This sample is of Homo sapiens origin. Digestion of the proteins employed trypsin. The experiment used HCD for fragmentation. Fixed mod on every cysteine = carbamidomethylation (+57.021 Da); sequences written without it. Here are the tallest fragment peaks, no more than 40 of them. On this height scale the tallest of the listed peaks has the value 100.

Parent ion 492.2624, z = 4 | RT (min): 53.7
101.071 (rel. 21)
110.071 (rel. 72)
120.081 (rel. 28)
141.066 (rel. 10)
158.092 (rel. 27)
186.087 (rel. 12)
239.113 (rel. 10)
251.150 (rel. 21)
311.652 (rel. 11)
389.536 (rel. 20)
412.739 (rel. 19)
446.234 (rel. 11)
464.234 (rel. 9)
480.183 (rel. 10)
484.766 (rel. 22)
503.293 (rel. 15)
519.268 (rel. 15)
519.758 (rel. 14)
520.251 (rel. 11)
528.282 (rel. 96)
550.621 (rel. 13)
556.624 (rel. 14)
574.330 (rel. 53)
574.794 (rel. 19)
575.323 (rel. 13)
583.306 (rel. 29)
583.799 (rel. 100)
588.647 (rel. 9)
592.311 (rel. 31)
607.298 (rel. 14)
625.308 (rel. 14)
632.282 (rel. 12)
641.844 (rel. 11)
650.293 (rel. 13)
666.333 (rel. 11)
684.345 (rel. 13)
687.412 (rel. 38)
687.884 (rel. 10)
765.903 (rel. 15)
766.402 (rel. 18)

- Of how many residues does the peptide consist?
  Peptide length = 18 residues.

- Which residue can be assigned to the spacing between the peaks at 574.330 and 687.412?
  The gap comes to 113.082. The residue that fits is leucine or isoleucine (L/I), residue mass 113.084.

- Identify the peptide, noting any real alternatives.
  NAIHTFVQSGSHLAAREK - 99%

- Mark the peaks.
  583.80 (y11-NH3 2+), 528.28 (y10 2+), 110.07 (immonium H), 574.33 (y5), 687.41 (y6), 592.31 (y11 2+), 583.31 (y11-H2O 2+), 120.08 (immonium F), 158.09 (a2), 484.77 (y9 2+), 251.15 (internal IH), 101.07 (immonium Q), 412.74 (y7 2+), 766.40 (y14 2+ 13C), 765.90 (y14 2+), 503.29 (y4), 519.27 (b5-H2O), 519.76 (b10-NH3 2+), 556.62 (y15 3+), 684.35 (b6), 186.09 (b2), 666.33 (b6-H2O), 520.25 (b5-NH3), 641.84 (y12 2+), 239.11 (internal HT)